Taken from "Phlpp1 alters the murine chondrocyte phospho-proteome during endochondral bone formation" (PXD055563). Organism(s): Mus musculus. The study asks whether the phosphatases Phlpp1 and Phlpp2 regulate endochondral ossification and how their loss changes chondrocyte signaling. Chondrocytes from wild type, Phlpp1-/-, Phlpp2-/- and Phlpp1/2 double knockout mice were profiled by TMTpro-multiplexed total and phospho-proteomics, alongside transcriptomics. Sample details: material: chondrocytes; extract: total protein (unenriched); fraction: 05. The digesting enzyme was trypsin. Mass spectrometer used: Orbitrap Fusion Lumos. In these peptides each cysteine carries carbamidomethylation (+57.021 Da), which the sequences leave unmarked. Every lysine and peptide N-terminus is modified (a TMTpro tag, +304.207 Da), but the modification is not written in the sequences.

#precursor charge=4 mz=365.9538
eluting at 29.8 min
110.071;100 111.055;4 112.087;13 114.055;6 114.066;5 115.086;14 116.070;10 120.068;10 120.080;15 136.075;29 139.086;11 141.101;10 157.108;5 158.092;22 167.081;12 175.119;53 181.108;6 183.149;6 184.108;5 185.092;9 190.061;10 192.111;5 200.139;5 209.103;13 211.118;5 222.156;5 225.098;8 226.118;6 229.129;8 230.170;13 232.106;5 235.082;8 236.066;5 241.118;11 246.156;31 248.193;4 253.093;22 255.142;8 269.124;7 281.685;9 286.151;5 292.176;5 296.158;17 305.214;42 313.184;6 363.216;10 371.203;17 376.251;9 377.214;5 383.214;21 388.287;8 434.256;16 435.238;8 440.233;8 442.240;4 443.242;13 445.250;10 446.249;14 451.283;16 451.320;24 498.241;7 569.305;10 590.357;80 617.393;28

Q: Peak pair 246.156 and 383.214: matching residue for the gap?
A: Gap 137.058: histidine (H), residue mass 137.059.

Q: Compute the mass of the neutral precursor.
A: 1459.786 Da, obtained as 4 × (m/z − 1.00728).

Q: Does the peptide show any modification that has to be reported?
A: No modifications to list.

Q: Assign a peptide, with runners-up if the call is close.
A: ERYPIDHAR
Confidence: very high, 99%
Next best: none found

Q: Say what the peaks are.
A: 110.07 = immonium H | 112.09 = immonium R-17 | 136.08 = immonium Y | 157.11 = y1-18 | 158.09 = y1-17 | 175.12 = y1 | 181.11 = int(HA-28) | 192.11 = y3^2 | 209.10 = int(HA) | 225.10 = int(DH-28) | 229.13 = y2-17 | 246.16 = y2 | 253.09 = int(DH) | 305.21 = whole tag | 377.21 = b3^2 | 383.21 = y3 | 434.26 = b1 | 498.24 = y4 | 590.36 = b2

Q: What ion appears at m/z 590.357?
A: Assignment for m/z 590.357: b2, i.e. the first 2 residues (ER), charge 1+.

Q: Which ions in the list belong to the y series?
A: y1, y2, y3 and y4.

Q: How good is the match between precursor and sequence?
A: The error is +0.3 ppm, given a calculated m/z of 365.9537.